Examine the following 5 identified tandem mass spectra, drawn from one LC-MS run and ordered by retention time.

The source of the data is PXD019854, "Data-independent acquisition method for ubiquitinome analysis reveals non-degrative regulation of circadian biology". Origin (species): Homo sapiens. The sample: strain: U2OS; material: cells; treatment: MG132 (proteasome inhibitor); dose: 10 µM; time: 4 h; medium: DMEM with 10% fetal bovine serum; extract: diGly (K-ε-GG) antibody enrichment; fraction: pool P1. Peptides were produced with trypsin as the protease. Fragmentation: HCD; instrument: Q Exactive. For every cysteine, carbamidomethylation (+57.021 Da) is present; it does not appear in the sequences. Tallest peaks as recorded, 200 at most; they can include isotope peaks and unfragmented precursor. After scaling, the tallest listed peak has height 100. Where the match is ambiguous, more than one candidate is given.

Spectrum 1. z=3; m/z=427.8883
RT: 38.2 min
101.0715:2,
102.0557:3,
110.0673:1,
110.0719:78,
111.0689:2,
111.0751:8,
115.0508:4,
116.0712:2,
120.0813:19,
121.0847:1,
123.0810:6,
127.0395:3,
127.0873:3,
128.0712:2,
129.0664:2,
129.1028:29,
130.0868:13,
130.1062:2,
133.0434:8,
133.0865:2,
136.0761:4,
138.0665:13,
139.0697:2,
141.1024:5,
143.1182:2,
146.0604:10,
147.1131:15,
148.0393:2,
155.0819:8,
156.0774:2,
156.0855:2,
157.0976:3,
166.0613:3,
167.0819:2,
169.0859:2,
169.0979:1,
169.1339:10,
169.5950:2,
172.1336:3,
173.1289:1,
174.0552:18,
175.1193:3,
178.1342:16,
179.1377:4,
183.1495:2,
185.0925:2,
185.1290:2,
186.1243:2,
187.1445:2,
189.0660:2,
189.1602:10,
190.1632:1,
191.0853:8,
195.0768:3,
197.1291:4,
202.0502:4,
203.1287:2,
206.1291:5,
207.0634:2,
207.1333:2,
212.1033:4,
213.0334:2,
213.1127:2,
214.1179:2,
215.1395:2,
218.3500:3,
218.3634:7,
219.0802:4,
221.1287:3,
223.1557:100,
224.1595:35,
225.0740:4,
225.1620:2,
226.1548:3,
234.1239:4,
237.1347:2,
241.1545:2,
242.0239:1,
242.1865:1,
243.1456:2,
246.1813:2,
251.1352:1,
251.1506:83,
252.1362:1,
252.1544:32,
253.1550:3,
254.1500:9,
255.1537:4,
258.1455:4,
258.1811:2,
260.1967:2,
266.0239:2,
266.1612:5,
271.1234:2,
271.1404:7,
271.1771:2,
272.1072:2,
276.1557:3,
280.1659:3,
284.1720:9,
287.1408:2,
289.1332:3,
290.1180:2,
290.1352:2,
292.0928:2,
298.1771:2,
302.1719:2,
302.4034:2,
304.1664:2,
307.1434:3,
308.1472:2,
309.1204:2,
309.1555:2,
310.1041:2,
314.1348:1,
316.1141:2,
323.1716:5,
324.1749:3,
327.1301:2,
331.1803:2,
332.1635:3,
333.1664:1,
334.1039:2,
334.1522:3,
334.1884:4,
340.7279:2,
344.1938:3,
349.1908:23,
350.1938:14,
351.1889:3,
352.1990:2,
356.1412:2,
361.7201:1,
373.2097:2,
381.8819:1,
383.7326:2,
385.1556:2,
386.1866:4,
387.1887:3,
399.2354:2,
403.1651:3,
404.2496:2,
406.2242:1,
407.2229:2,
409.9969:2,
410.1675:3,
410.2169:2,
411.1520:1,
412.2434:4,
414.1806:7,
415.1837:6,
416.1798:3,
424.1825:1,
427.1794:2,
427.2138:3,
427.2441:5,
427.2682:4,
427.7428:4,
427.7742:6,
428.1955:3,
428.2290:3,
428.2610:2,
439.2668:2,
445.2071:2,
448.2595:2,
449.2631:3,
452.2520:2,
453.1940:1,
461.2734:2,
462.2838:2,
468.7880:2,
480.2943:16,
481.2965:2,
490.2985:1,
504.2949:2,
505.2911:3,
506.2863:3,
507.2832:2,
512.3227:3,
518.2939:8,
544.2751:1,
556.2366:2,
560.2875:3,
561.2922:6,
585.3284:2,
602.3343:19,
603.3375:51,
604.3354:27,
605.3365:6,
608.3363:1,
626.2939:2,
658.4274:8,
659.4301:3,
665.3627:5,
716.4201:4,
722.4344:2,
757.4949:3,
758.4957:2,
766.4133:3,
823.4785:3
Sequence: M[+15.9949]APSLTFK[+114.0429]EK
Match confidence: 90%
Calculated monoisotopic mass: 1280.6435 Da
Error: -0.3 ppm
Bonds covered: 7 of 9
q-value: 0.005
Annotated peaks:
  147.1131 y1 +K
  276.1557 y2 +E
  518.2939 y3 +K[+114.0429]
  665.3627 y4 +F
  766.4133 y5 +T
  219.0802 b2 +M[+15.9949]A
  403.1651 b4 +PS
  129.1028 y1-H2O
  130.0868 y1-NH3
  258.1455 y2-H2O
  251.1352 y3-NH3²⁺
  155.0819 b2-CH4SO
  252.1362 b3-CH4SO
  385.1556 b4-H2O
  452.2520 b5-CH4SO
  191.0853 a2
  102.0557 Imm-E
  120.0813 Imm-F
  121.0847 Imm-F 13C
  130.1062 y1-H2O 13C
  156.0855 b2-CH4SO 13C

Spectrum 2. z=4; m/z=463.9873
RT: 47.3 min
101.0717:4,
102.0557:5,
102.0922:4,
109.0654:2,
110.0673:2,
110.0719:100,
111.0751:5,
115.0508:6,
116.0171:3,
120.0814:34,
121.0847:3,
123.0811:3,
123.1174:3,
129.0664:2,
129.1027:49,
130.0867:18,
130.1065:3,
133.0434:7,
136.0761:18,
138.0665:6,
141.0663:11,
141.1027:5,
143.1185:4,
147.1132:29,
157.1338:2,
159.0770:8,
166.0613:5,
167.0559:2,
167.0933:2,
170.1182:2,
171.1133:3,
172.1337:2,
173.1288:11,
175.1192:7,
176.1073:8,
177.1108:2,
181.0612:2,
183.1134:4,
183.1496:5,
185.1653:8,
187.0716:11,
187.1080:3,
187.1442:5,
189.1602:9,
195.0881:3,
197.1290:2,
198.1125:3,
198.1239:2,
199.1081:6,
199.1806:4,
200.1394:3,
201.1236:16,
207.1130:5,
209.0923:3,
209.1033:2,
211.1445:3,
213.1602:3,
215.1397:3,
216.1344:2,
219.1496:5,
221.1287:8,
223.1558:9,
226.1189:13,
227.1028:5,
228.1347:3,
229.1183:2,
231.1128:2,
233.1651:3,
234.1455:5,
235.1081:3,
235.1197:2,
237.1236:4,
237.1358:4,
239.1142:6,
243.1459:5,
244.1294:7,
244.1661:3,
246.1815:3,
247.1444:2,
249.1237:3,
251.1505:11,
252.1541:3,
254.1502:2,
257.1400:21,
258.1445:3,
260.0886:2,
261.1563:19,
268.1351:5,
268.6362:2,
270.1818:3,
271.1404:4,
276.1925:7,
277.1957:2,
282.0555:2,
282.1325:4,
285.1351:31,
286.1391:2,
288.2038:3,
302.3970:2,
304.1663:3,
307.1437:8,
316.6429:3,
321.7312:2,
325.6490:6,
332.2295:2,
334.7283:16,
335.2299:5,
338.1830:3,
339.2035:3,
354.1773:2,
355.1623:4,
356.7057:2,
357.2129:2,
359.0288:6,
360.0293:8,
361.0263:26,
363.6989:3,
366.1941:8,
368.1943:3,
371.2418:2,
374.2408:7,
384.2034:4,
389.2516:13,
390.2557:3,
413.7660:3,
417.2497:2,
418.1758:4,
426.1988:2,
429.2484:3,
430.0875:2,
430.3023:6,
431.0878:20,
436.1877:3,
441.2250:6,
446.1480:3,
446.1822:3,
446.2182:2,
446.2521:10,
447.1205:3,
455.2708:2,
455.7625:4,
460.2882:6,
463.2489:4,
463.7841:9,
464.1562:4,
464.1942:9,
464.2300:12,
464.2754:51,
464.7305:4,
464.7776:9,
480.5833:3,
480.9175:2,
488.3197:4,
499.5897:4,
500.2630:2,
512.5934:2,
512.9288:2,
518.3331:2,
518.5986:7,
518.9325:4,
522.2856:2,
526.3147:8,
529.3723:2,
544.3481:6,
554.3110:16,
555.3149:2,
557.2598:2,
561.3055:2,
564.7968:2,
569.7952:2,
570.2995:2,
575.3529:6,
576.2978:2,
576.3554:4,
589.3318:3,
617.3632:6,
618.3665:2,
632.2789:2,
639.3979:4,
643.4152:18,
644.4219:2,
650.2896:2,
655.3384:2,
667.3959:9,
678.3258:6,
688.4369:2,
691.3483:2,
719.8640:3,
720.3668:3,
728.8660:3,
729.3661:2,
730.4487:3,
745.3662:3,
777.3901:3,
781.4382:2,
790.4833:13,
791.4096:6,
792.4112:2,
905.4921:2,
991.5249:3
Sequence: ADLPEQAHSIIK[+114.0429]ECK
Match confidence: 99%
Calculated monoisotopic mass: 1851.9149 Da
Error: +2.8 ppm
Bonds covered: 10 of 14
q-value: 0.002
Annotated peaks:
  147.1132 y1 +K
  307.1437 y2 +C
  436.1877 y3 +E
  678.3258 y4 +K[+114.0429]
  791.4096 y5 +I
  991.5249 y7 +SI
  564.7968 y8²⁺ +H
  728.8660 y11²⁺ +EQA
  777.3901 y12²⁺ +P
  518.5986 y12³⁺
  187.0716 b2 +AD
  129.1027 y1-H2O
  130.0867 y1-NH3
  418.1758 y3-H2O
  655.3384 y10-H2O²⁺
  719.8640 y11-H2O²⁺
  159.0770 a2
  338.1830 int(HSI)
  355.1623 int(PEQ)
  426.1988 int(PEQA)
  650.2896 int(PEQAHS)
  101.0717 Imm-Q
  102.0557 Imm-E
  110.0719 Imm-H
  133.0434 Imm-C(cam)
  111.0751 Imm-H 13C
  130.1065 y1-H2O 13C
  518.9325 y12³⁺ 13C
  720.3668 y11-H2O²⁺ 13C
  729.3661 y11²⁺ 13C
  792.4112 y5 13C
Likely co-fragmented peptide: HFVGILNK (2+, m/z 464.28): y2 261.1563, b2 285.1351, y3 374.2408, b3 384.2034, b4 441.2250, y5 544.3481, b5 554.3110, y6 643.4152, b6 667.3959, b7 781.4382, y7 790.4833

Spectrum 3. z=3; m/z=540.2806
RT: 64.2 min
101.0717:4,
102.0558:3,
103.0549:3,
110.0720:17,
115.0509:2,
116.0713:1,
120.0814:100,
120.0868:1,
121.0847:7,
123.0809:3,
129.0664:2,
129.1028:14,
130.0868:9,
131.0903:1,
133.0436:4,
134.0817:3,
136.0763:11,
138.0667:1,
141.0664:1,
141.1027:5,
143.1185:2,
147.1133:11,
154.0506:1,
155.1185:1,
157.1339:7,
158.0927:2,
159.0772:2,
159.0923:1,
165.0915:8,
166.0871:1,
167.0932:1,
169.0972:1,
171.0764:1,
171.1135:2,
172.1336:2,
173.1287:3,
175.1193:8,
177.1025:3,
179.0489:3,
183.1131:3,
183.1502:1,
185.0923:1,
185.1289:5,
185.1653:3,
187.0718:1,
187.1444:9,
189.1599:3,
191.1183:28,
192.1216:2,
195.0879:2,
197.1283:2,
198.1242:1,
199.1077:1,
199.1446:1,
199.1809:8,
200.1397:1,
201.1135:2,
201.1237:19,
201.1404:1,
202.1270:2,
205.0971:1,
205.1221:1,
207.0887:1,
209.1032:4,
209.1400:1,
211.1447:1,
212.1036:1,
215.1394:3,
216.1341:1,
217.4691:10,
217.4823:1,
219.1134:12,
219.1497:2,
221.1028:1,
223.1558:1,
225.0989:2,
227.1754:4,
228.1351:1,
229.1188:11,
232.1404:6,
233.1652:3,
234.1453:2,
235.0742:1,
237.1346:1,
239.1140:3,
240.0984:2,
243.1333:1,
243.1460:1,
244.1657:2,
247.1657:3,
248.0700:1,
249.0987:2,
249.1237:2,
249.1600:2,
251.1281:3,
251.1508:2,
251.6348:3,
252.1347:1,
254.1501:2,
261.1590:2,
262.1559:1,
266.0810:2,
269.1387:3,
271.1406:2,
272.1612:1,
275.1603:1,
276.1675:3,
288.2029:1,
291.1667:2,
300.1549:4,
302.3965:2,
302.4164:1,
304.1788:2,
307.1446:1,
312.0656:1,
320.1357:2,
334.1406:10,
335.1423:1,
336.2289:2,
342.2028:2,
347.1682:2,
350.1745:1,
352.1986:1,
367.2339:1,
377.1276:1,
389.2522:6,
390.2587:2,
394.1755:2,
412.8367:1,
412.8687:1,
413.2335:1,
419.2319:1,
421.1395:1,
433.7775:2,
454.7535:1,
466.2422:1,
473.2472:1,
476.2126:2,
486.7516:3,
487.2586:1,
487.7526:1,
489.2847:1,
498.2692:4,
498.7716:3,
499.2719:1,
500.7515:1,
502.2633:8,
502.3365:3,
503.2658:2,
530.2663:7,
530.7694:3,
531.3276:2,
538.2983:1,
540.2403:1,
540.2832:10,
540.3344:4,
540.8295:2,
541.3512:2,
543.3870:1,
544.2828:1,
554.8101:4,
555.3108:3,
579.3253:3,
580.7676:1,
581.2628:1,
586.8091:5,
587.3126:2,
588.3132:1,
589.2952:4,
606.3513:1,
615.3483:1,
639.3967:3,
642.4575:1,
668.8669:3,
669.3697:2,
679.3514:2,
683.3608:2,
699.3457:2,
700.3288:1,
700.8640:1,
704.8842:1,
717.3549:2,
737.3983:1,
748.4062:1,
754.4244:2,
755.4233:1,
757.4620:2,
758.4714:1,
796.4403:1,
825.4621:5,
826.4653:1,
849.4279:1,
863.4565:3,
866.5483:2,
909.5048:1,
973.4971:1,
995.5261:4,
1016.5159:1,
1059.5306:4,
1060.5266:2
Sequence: FADILSM[+15.9949]ADHLK[+114.0429]K
Match confidence: 99%
Calculated monoisotopic mass: 1617.8185 Da
Error: +0.9 ppm
Bonds covered: 11 of 12
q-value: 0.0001
Annotated peaks:
  147.1133 y1 +K
  389.2522 y2 +K[+114.0429]
  502.3365 y3 +L
  639.3967 y4 +H
  754.4244 y5 +D
  825.4621 y6 +A
  413.2335 y6²⁺
  486.7516 y7²⁺ +M[+15.9949]
  1059.5306 y8 +S
  530.2663 y8²⁺
  586.8091 y9²⁺ +L
  700.8640 y11²⁺ +DI
  219.1134 b2 +FA
  334.1406 b3 +D
  129.1028 y1-H2O
  130.0868 y1-NH3
  737.3983 y5-NH3
  454.7535 y7-CH4SO²⁺
  995.5261 y8-CH4SO
  498.2692 y8-CH4SO²⁺
  554.8101 y9-CH4SO²⁺
  668.8669 y11-CH4SO²⁺
  191.1183 a2
  540.2832 precursor³⁺
  159.0772 int(AD-CO)
  173.1287 int(LS-CO)
  183.1131 int(LS-H2O)
  187.0718 int(AD)
  199.1809 int(IL-CO)
  201.1237 int(LS)
  223.1558 int(HL-CO)
  227.1754 int(IL)
  229.1188 int(DI)
  235.0742 int(SM[+15.9949])
  251.1508 int(HL)
  300.1549 int(ADI)
  342.2028 int(DIL)
  421.1395 int(SM[+15.9949]AD)
  110.0720 Imm-H
  120.0814 Imm-F
  121.0847 Imm-F 13C
  131.0903 y1-NH3 13C
  192.1216 a2 13C
  202.1270 int(LS) 13C
  335.1423 b3 13C
  390.2587 y2 13C
  498.7716 y8-CH4SO²⁺ 13C
  499.2719 y8-CH4SO²⁺ 13C2
  530.7694 y8²⁺ 13C
  555.3108 y9-CH4SO²⁺ 13C
  587.3126 y9²⁺ 13C
  669.3697 y11-CH4SO²⁺ 13C
  755.4233 y5 13C
  826.4653 y6 13C
  1060.5266 y8 13C

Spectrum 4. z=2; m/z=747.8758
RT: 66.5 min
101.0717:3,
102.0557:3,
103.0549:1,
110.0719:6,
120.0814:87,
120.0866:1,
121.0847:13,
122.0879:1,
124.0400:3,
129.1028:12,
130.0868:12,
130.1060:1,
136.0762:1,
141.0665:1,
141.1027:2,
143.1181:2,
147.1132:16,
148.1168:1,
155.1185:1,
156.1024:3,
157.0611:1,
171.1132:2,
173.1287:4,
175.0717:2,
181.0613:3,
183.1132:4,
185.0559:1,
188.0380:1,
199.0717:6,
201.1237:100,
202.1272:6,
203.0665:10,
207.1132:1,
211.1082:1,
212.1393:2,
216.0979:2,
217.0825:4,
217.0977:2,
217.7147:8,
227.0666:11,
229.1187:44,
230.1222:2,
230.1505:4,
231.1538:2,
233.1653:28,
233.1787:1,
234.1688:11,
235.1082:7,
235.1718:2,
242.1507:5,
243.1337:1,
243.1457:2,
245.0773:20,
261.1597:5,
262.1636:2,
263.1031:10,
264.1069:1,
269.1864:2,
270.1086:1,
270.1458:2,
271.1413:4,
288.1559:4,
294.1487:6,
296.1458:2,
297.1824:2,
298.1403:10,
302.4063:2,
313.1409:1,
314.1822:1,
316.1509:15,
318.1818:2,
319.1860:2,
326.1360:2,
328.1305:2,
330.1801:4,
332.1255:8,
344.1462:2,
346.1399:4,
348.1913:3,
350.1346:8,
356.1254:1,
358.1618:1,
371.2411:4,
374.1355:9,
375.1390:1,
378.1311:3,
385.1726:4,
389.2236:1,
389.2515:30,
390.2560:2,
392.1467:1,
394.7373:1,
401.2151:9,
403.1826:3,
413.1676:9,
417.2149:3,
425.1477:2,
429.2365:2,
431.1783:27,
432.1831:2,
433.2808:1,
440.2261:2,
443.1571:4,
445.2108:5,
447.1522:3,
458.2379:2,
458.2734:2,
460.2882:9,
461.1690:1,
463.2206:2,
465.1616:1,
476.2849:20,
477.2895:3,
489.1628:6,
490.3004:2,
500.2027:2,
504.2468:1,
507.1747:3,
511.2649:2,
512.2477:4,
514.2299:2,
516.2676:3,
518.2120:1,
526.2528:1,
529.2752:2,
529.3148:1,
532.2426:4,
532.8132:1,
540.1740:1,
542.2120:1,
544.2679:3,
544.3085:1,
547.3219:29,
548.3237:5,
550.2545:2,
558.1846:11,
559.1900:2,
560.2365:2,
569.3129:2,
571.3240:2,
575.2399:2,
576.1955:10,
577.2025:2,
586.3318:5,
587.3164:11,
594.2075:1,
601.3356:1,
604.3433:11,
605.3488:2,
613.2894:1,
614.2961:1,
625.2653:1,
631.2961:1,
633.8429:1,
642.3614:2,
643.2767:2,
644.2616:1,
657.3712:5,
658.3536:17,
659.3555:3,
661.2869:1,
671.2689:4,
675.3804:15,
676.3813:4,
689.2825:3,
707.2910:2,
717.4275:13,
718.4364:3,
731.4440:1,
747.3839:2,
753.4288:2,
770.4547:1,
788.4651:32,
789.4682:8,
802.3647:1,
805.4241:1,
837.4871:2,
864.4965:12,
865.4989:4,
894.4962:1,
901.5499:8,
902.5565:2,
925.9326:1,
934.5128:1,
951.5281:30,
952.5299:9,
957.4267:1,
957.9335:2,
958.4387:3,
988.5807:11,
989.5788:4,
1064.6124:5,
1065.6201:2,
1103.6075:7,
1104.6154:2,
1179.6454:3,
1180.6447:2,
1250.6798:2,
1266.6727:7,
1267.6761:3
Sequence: EDFDSLLQSAK[+114.0429]K
Match confidence: 99%
Calculated monoisotopic mass: 1493.7362 Da
Error: +0.6 ppm
Bonds covered: 10 of 11
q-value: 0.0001
Annotated peaks:
  147.1132 y1 +K
  389.2515 y2 +K[+114.0429]
  460.2882 y3 +A
  547.3219 y4 +S
  675.3804 y5 +Q
  788.4651 y6 +L
  394.7373 y6²⁺
  901.5499 y7 +L
  988.5807 y8 +S
  1103.6075 y9 +D
  1250.6798 y10 +F
  245.0773 b2 +ED
  392.1467 b3 +F
  507.1747 b4 +D
  594.2075 b5 +S
  707.2910 b6 +L
  129.1028 y1-H2O
  130.0868 y1-NH3
  371.2411 y2-H2O
  529.3148 y4-H2O
  657.3712 y5-H2O
  658.3536 y5-NH3
  770.4547 y6-H2O
  227.0666 b2-H2O
  374.1355 b3-H2O
  489.1628 b4-H2O
  576.1955 b5-H2O
  689.2825 b6-H2O
  802.3647 b7-H2O
  102.0557 a1
  217.0825 a2
  298.1403 int(DSL-H2O)
  316.1509 int(DSL)
  332.1255 int(FDS-H2O)
  350.1346 int(FDS)
  378.1311 int(DFD)
  401.2151 int(SAK[+114.0429])
  429.2365 int(DSLL)
  463.2206 int(FDSL)
  465.1616 int(DFDS)
  529.2752 int(QSAK[+114.0429])
  101.0717 Imm-Q
  120.0814 Imm-F
  121.0847 Imm-F 13C
  122.0879 Imm-F 13C2
  130.1060 y1-H2O 13C
  148.1168 y1 13C
  375.1390 b3-H2O 13C
  390.2560 y2 13C
  548.3237 y4 13C
  577.2025 b5-H2O 13C
  659.3555 y5-NH3 13C
  676.3813 y5 13C
  789.4682 y6 13C
  902.5565 y7 13C
  989.5788 y8 13C
  1104.6154 y9 13C

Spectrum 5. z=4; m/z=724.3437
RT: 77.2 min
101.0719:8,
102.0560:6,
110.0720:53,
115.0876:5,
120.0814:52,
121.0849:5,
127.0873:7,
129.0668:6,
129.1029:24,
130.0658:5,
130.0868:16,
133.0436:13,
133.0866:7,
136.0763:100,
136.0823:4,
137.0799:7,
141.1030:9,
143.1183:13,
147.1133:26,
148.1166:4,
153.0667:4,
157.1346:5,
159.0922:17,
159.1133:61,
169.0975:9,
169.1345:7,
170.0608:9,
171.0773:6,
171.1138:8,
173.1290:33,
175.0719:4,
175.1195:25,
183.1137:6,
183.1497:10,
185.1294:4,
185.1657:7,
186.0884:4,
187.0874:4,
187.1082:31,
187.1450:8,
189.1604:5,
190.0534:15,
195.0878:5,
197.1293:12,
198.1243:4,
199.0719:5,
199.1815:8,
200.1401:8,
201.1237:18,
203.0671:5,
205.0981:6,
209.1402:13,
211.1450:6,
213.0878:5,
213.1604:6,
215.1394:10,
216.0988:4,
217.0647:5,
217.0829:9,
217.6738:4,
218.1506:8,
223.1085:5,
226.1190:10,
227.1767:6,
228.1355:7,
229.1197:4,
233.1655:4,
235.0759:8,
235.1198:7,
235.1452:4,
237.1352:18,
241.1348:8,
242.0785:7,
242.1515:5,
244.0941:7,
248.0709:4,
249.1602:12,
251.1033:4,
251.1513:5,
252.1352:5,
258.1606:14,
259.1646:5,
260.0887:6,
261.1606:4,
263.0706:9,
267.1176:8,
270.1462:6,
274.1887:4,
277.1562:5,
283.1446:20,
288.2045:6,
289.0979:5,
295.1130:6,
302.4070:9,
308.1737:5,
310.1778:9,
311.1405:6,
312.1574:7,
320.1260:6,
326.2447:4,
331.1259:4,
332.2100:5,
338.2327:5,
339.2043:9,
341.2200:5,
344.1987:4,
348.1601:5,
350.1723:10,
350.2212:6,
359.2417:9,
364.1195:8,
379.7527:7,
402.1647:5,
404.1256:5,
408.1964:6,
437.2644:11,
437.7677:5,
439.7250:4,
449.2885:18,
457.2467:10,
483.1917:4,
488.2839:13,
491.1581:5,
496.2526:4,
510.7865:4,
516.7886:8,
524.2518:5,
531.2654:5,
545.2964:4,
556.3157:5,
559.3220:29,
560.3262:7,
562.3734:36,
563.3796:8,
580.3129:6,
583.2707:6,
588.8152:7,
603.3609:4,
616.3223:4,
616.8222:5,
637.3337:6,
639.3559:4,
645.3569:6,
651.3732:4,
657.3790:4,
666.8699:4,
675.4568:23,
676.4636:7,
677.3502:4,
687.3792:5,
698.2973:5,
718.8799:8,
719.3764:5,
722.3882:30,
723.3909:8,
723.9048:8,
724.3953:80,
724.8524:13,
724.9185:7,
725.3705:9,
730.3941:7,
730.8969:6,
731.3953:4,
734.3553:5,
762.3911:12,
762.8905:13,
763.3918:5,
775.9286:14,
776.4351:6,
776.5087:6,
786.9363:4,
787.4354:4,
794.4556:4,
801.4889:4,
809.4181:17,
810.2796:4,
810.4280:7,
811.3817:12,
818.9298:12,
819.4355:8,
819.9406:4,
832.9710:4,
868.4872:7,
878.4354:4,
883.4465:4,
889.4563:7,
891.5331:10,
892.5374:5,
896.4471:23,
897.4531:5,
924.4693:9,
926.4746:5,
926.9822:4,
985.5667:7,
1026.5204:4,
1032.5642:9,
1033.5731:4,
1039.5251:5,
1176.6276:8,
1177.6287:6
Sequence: SVYFGDSCQDVLSM[+15.9949]LGSPHK[+114.0429]VFYK
Match confidence: 90%
Calculated monoisotopic mass: 2893.3415 Da
Error: +1.4 ppm
Bonds covered: 12 of 23
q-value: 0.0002
Annotated peaks:
  147.1133 y1 +K
  310.1778 y2 +Y
  457.2467 y3 +F
  556.3157 y4 +V
  1032.5642 y7 +PHK[+114.0429]
  516.7886 y7²⁺
  1176.6276 y9 +GS
  588.8152 y9²⁺
  645.3569 y10²⁺ +L
  718.8799 y11²⁺ +M[+15.9949]
  762.3911 y12²⁺ +S
  818.9298 y13²⁺ +L
  187.1082 b2 +SV
  350.1723 b3 +Y
  129.1029 y1-H2O
  130.0868 y1-NH3
  270.1462 y4-NH3²⁺
  730.3941 y12-CH4SO²⁺
  786.9363 y13-CH4SO²⁺
  169.0975 b2-H2O
  159.1133 a2
  242.0785 int(GDS-H2O)
  260.0887 int(GDS)
  320.1260 int(FGD)
  348.1601 int(LSM[+15.9949])
  404.1256 int(CQD)
  483.1917 int(YFGD)
  491.1581 int(DSCQ)
  101.0719 Imm-Q
  110.0720 Imm-H
  120.0814 Imm-F
  133.0436 Imm-C(cam)
  136.0763 Imm-Y
  121.0849 Imm-F 13C
  137.0799 Imm-Y 13C
  148.1166 y1 13C
  719.3764 y11²⁺ 13C
  730.8969 y12-CH4SO²⁺ 13C
  731.3953 y12-CH4SO²⁺ 13C2
  762.8905 y12²⁺ 13C
  763.3918 y12²⁺ 13C2
  787.4354 y13-CH4SO²⁺ 13C
  819.4355 y13²⁺ 13C
  819.9406 y13²⁺ 13C2
  1033.5731 y7 13C
  1177.6287 y9 13C